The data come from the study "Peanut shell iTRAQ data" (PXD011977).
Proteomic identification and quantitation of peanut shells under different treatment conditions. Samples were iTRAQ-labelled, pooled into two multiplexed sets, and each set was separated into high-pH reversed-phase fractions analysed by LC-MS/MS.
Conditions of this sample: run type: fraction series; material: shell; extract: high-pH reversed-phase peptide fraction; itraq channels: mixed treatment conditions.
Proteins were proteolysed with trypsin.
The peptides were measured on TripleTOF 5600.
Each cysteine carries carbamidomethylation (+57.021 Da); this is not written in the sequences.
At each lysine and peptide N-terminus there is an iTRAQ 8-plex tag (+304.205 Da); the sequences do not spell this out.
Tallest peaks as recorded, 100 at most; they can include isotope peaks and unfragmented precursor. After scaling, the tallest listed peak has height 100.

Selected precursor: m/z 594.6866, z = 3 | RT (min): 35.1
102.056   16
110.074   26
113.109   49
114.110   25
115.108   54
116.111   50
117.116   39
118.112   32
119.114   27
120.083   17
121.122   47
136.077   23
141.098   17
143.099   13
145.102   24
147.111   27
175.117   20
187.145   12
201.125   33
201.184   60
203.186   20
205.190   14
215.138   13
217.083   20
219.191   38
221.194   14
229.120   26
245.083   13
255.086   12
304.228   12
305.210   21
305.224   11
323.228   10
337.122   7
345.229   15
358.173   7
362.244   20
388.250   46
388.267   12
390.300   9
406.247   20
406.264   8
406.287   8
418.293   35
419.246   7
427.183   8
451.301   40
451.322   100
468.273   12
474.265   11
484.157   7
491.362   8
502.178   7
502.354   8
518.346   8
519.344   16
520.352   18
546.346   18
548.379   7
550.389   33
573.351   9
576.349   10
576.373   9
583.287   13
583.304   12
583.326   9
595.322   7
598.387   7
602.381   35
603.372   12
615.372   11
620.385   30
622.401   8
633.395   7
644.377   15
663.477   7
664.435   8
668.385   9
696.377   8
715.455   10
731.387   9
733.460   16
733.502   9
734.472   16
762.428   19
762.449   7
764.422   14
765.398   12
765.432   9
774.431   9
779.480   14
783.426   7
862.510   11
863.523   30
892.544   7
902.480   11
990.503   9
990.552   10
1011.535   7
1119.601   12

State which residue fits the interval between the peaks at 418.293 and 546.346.
For a gap of 128.053, the match is glutamine (Q), with residue mass 128.059.

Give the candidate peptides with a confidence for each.
1. IQSELDELVK: almost certain

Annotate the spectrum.
imm(E)	102.056
tag reporter	113.109
tag reporter	114.110
tag reporter	115.108
tag reporter	116.111
tag reporter	117.116
tag reporter	118.112
tag reporter	119.114
tag reporter	121.122
y4-17^2+	388.250
a1	390.300
b1	418.293
y1	451.322
b2	546.346
y2	550.389
b3-18	615.372
b3	633.395
y3	663.477
b4	762.428
b6	990.552
b7	1119.601
Looks chimeric with: YDLSVEEAVELGR/3 at m/z 595.32, with y3 345.229, b2 583.304, y6 644.377, b4 783.426, b6 1011.535